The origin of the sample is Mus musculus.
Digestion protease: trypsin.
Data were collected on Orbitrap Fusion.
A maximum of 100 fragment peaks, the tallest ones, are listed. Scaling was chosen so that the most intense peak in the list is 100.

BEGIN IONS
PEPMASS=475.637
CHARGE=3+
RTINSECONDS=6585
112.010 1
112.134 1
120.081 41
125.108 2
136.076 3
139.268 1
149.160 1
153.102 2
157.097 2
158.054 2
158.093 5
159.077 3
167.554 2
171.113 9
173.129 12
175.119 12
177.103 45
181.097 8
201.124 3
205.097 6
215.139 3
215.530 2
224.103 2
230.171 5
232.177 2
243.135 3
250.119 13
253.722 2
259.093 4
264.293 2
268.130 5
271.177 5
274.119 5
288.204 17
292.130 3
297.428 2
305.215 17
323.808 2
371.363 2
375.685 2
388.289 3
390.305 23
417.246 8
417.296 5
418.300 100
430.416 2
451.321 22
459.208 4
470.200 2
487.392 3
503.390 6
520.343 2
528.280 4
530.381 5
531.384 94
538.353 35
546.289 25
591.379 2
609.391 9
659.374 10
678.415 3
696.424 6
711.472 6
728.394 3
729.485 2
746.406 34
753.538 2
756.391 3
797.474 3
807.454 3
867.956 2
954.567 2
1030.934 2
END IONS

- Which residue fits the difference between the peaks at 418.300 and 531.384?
  The step is 113.084; leucine or isoleucine (L/I) has residue mass 113.084 and matches it.

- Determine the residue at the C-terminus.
  Lysine [K].

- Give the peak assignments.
  159.077 int SA; 305.215 intact tag; 390.305 a1; 418.300 b1; 451.321 y1; 503.390 a2; 520.343 y2-H2O; 531.384 b2; 538.353 y2; 591.379 y3-H2O; 609.391 y3; 678.415 y4-H2O; 696.424 y4; 711.472 b4-H2O; 729.485 b4; 797.474 y5

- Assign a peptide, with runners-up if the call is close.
  (tmtpro)-IIPTSASK(tmtpro)
P(correct): 99%

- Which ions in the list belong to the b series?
  b1, b2 and b4.

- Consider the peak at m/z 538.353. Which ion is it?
  The identity of the m/z 538.353 peak is y2: the last 2 residues (SK), charge 1+.

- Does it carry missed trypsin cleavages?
  No missed cleavages.